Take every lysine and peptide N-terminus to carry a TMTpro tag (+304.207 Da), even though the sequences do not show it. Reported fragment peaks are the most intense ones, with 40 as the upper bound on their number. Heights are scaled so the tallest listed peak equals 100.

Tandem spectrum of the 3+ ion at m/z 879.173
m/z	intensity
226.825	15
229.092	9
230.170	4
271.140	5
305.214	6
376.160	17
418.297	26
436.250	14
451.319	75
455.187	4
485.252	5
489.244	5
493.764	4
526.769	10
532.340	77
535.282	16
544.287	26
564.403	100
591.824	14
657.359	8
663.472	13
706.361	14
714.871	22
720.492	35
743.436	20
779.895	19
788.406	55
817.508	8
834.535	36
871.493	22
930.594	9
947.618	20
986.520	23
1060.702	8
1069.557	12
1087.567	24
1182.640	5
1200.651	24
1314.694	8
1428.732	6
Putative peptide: LNPNQDTINNFLLNGVIK (0.99)
Modifications: only the fixed ones | Theoretical neutral mass: 2634.4990 Da | Explained intensity: 72% | Bond coverage: 16 of 17 | Organism: Bdellovibrio bacteriovorus | Residues whose order the peaks leave open: P3-N4
Fragment annotation: y2 at 564.40; b2 at 532.34; y1 at 451.32; y5 at 834.54; y4 at 720.49; b1 at 418.30; b8 at 1200.65; b7 at 1087.57; b6 at 986.52; b5 at 871.49; y6 at 947.62; b4 at 743.44; int(NNF) at 376.16; y3 at 663.47; b7-H2O at 1069.56; int(NN) at 229.09; y6-NH3 at 930.59; y5-NH3 at 817.51; y7 at 1060.70; b9 at 1314.69; whole tag at 305.21; b10 at 1428.73; b8-H2O at 1182.64; int(INNF) at 489.24; int(NGV) at 271.14; int(PNQD) at 455.19

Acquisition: The analysed material came from Bdellovibrio bacteriovorus HD100. Experimental condition: strain: HD100 and K-12 MG1655; material: cell pellet; genotype: wild type; medium: Ca/HEPES buffer. Enzymatic digestion was performed using trypsin. Spectra from Orbitrap Fusion Lumos.